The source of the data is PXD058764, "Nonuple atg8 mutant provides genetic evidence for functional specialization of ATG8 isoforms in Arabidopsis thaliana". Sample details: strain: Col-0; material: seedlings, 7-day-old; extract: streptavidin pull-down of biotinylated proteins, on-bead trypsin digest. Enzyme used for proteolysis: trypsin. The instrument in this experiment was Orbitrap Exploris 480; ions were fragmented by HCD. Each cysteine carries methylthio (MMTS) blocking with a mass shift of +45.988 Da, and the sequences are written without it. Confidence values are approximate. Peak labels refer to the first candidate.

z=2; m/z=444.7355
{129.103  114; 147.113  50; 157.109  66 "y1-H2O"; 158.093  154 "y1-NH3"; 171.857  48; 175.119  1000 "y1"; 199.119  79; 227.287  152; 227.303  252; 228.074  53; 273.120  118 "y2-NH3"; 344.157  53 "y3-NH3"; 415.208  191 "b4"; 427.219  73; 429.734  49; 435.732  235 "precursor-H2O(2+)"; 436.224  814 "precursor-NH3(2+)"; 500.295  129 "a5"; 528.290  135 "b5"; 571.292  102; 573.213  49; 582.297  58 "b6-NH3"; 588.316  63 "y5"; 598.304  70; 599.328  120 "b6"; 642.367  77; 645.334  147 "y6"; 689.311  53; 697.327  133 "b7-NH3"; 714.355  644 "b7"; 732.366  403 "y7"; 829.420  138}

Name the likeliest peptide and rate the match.
RSGNIADR, very high